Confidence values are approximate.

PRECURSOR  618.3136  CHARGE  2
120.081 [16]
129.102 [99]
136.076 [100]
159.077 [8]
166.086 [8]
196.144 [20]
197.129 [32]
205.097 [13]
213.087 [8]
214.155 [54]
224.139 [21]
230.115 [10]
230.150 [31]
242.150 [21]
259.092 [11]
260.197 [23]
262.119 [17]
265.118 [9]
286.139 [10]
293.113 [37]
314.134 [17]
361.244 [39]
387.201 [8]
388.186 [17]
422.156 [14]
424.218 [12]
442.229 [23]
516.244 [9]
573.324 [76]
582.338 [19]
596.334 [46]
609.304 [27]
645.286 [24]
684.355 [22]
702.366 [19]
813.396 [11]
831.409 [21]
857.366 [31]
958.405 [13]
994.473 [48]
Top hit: QLYEEPDTKL
Probability: 99%
Modifications: none
Elemental formula: C55H86N12O20
Backbone bonds with an ion: 6 of 9
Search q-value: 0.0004
Species: Homo sapiens
Observed mass: 1234.613 Da
Residues the ladder does not order: Q1-L2, P6-D7, K9-L10
Annotation: 136.076 is imm. Y, 213.087 is internal-PD, 214.155 is a2, 224.139 is b2-18, 230.150 is internal-TK, 242.150 is b2, 259.092 is internal-EE, 260.197 is y2, 265.118 is internal-YE-28, 293.113 is internal-YE, 314.134 is internal-PDT, 361.244 is y3, 387.201 is b3-18, 388.186 is b3-17, 422.156 is internal-YEE, 442.229 is internal-PDTK, 516.244 is b4-18, 573.324 is y5, 609.304 is prec-18(2+), 645.286 is b5-18, 684.355 is y6-18, 702.366 is y6, 813.396 is y7-18, 831.409 is y7, 857.366 is b7-18, 994.473 is y8

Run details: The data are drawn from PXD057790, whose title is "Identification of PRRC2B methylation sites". The sample comes from Homo sapiens. Sample conditions: strain: HEK 293T; extract: chymotrypsin digest. enzyme=chymotrypsin. Run on Q Exactive, fragmented with HCD.